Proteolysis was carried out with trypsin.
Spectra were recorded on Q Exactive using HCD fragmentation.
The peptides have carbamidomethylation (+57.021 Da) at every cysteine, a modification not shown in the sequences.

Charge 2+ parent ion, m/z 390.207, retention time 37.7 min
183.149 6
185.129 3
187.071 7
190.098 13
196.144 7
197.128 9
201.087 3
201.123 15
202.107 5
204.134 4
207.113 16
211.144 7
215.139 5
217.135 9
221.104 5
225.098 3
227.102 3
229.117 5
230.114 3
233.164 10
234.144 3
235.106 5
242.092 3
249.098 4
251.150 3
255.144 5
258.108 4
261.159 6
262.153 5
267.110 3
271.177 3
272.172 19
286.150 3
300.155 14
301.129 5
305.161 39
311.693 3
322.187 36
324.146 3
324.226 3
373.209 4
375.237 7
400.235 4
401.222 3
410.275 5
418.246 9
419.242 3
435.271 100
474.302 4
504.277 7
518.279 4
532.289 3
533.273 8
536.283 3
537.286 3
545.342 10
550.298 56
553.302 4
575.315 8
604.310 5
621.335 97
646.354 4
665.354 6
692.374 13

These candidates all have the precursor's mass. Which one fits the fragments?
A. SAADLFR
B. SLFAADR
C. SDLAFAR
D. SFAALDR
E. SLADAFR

Final answer: A, SAADLFR. Ion types: b and y; matched: 6 for A, 2 for B, 1 for C, 2 for D and 3 for E.

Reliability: confident
Fragment ions: 187.07 is internal-AD, 201.12 is internal-DL-CO, 229.12 is internal-DL, 230.11 is b3, 233.16 is internal-LF-CO, 258.11 is internal-AAD, 261.16 is internal-LF, 300.16 is internal-ADL, 305.16 is y2-NH3, 322.19 is y2, 418.25 is y3-NH3, 435.27 is y3, 532.29 is y4-H2O, 533.27 is y4-NH3, 550.30 is y4, 604.31 is y5-NH3, 621.34 is y5, 692.37 is y6